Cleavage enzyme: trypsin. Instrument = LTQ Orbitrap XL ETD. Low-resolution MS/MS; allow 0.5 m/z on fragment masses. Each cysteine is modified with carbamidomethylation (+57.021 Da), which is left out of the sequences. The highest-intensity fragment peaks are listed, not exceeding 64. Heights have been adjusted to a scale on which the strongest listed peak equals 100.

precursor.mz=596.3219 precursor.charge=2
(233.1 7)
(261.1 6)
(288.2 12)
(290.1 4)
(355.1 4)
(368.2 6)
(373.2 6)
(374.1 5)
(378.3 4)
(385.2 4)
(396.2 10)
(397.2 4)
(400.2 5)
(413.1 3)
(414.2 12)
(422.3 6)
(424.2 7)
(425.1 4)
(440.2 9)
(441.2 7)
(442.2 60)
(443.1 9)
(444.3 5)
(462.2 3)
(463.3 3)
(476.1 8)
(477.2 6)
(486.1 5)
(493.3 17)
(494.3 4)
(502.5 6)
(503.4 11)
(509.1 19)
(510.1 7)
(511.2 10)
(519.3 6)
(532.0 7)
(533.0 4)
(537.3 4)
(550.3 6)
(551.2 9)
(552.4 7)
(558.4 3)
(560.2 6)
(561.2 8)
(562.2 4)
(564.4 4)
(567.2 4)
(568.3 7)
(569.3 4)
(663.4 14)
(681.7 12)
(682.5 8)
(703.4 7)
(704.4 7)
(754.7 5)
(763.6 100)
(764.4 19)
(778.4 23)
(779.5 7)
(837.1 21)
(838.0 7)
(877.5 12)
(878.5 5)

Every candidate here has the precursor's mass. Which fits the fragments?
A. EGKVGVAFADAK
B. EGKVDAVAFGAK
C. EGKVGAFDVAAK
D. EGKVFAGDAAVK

EGKVDAVAFGAK, choice B. Matched ions (b and y): 6 for A, 9 for B, 5 for C and 7 for D.

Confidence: confident
Peak labels: b4-H2O (396.2), b4 (414.2), y4 (422.3), y5 (493.3), y5+i (494.3), y10^2 (503.4), b5-H2O (511.2), y7 (663.4), y8 (778.4), y8+i (779.5), y9 (877.5), y9+i (878.5)